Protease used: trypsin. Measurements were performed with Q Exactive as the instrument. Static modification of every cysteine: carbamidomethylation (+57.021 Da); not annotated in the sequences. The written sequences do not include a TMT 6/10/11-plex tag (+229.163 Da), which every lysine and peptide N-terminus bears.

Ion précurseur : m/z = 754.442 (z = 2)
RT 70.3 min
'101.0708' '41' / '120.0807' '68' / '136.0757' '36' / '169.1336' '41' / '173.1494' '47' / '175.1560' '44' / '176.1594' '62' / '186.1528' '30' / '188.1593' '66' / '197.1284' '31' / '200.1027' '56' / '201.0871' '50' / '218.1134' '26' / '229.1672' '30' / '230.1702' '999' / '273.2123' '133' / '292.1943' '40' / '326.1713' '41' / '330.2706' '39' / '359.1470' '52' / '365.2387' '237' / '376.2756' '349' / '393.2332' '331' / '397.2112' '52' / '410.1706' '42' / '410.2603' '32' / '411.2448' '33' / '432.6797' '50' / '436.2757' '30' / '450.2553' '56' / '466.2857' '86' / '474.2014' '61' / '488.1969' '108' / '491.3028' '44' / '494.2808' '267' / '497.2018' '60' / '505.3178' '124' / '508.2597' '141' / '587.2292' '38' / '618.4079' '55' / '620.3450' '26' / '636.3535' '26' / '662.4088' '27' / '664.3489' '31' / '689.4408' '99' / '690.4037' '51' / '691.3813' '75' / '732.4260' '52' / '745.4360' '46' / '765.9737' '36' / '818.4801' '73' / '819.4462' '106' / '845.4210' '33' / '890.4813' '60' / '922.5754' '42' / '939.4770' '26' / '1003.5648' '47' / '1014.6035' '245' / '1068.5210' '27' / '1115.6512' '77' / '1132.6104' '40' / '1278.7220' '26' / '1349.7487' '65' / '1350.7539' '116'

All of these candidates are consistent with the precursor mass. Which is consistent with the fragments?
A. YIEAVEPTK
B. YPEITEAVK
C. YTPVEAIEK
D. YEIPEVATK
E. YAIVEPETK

C fits best.

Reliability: 99%
Peaks accounted for: Y immonium (136.08) | internal PV-28 (169.13) | internal PV (197.13) | internal EA (201.09) | cleaved tag (230.17) | internal PVE (326.17) | a1 (365.24) | y1 (376.28) | b1 (393.23) | internal PVEA (397.21) | a2 (466.29) | b2 (494.28) | y2 (505.32) | y3 (618.41) | a4 (662.41) | y4 (689.44) | b4 (690.40) | p-18(2+) (745.44) | y5 (818.48) | b5 (819.45) | b6 (890.48) | b7 (1003.56) | y7 (1014.60) | y8 (1115.65) | b8 (1132.61)